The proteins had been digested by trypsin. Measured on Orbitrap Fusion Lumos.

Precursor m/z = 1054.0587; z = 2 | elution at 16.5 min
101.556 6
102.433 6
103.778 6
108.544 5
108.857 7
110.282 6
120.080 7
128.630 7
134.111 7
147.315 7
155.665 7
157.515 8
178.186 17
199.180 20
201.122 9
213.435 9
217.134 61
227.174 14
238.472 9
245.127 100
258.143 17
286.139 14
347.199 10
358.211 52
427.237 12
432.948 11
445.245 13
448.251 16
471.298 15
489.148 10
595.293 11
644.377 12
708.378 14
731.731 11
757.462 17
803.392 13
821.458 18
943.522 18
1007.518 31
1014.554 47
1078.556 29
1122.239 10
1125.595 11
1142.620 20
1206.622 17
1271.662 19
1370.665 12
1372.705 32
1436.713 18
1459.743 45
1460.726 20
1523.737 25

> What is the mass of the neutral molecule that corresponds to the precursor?
2106.103 Da, which is the difference m/z − 1.00728 multiplied by 2.

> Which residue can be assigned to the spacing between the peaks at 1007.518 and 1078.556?
The gap amounts to 71.038; the matching residue is alanine (A) at residue mass 71.037.

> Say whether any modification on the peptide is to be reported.
Yes, specifically oxidation on M15.

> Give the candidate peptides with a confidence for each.
ILPFLSTEQAADILM(ox)TTAR
Estimated probability: 99%

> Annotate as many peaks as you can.
- 358.211: LPF internal
- 1014.554: y10-CH4SO
- 1459.743: y14-CH4SO
- 1372.705: y13-CH4SO
- 1007.518: y9
- 1078.556: y10
- 1523.737: y14
- 199.180: a2
- 1142.620: y11-CH4SO
- 1271.662: y12-CH4SO
- 943.522: y9-CH4SO
- 821.458: y7
- 1436.713: y13
- 757.462: y7-CH4SO
- 1206.622: y11
- 448.251: y4
- 471.298: b4
- 227.174: b2
- 708.378: y6
- 445.245: PFLS internal
- 644.377: y6-CH4SO
- 595.293: y5
- 347.199: y3
- 120.080: imm. F

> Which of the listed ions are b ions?
b2 and b4.

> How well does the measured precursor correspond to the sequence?
Error -0.1 ppm vs. calculated m/z 1054.0588.

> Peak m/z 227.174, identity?
Assignment for m/z 227.174: b2, i.e. the first 2 residues (IL), charge 1+.